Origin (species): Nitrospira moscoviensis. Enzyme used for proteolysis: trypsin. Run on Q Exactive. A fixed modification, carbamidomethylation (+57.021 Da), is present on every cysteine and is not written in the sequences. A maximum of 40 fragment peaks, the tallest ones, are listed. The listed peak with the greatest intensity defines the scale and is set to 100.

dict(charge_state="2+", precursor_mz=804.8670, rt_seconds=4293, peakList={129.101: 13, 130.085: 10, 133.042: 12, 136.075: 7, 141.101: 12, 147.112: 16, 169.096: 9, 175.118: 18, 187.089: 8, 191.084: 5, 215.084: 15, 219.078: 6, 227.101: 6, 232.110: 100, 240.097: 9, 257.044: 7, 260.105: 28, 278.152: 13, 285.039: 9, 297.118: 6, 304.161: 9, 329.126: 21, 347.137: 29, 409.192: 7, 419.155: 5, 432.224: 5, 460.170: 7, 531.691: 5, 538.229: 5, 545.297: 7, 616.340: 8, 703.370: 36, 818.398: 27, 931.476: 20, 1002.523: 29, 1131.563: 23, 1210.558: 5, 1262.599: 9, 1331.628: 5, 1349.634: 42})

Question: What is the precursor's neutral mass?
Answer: Subtract 1.00728 from the m/z and multiply the result by 2: 1607.719 Da.

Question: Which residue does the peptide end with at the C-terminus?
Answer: R = arginine.

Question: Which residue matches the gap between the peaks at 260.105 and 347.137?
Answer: With a residue mass of 87.032, serine (S) matches the gap of 87.032.

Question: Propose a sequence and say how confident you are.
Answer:
1. CVSMEALDSALQER, almost certain, 99%

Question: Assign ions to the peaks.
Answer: 232.110 is a(2) | 1349.634 is y(12) | 703.370 is y(6) | 347.137 is b(3) | 1002.523 is y(9) | 260.105 is b(2) | 818.398 is y(7) | 1131.563 is y(10) | 329.126 is b(3)-H2O | 931.476 is y(8) | 175.118 is y(1) | 133.042 is a(1) | 1262.599 is y(11) | 304.161 is y(2) | 616.340 is y(5) | 545.297 is y(4) | 460.170 is b(4)-H2O | 219.078 is internal-SM | 1331.628 is y(12)-H2O | 191.084 is internal-SM-CO

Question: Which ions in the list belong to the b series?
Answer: b2 and b3.

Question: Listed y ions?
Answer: y1, y2, y4, y5, y6, y7, y8, y9, y10, y11 and y12.

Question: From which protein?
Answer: Pyruvate:ferredoxin oxidoreductase gamma subunit (porC, A0A0K2G9G6), residues 159 to 172.

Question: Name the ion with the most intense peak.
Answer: mz=232.110; ion=a(2); description=the first 2 residues (CV), charge 1+, minus CO